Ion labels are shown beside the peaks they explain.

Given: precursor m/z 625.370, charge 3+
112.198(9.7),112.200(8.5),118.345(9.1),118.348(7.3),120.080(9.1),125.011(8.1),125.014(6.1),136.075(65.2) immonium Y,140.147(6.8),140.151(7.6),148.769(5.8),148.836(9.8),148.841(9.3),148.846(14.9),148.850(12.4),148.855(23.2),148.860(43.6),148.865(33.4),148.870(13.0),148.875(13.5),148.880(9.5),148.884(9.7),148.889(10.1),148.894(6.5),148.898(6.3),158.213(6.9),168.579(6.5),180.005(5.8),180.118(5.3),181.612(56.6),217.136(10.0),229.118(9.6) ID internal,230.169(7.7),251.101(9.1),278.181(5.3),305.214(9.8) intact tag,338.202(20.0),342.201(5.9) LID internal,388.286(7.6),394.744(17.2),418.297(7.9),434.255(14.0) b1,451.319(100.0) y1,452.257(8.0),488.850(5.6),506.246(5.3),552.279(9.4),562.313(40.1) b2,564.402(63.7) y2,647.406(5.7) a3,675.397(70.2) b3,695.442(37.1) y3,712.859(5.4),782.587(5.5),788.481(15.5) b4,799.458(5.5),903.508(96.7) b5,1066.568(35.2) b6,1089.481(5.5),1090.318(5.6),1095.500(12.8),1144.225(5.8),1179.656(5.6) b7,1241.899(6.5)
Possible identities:
1. [+304.2071]-EQLIDYLMLK[+304.2071] [0.99]
Molecular formula: C74[13C]14H146N14[15N]4O23S
Monoisotopic mass: 1873.0880 Da
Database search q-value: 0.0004
Neutral mass: 1873.088 Da
Order taken from the database: none

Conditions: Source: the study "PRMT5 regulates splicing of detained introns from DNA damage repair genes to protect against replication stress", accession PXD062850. Derived from Homo sapiens. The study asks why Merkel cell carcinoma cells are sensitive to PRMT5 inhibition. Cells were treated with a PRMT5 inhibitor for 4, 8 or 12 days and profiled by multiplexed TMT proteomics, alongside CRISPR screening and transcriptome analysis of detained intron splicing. The sample: material: Merkel cell carcinoma cells. The proteins underwent trypsin digestion. The instrument in this experiment was Orbitrap Eclipse; ions were fragmented by HCD.